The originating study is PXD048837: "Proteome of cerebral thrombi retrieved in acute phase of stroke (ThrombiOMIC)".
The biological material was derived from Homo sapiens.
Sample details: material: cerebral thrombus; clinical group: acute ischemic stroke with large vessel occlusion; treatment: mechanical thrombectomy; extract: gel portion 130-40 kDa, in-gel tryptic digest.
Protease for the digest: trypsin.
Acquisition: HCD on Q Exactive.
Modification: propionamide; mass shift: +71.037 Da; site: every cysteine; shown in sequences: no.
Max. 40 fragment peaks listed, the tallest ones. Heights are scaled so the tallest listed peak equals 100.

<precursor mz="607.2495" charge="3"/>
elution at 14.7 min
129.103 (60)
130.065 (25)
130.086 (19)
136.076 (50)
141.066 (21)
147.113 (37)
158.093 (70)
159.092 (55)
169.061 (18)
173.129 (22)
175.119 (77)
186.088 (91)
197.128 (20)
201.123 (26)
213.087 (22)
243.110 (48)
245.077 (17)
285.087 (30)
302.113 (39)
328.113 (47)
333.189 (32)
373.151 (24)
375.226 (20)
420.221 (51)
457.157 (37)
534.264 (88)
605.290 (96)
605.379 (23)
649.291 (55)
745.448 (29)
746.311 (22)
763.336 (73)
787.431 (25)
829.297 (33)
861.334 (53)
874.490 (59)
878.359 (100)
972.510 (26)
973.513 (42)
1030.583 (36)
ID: WDAPDDELDNDNSSAR
Confidence: confident, 99%
Modifications: none | Elemental formula: C73H106N22O33 | Monoisotopic mass: 1818.7293 Da | Intensity explained: 52% | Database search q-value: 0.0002 | Source protein: Spectrin beta chain, erythrocytic (SPTB, P11277) | Observed mass: 1818.727 Da
Peak identities: 878.359 [y8], 534.264 [y5], 175.119 [y1], 763.336 [y7], 158.093 [y1-NH3], 649.291 [y6], 159.092 [W immonium], 861.334 [y8-NH3], 420.221 [y4], 328.113 [internal PDD], 302.113 [b2], 457.157 [internal PDDE], 829.297 [b7], 333.189 [y3], 373.151 [b3], 746.311 [y7-NH3], 213.087 [internal PD], 245.077 [internal DE]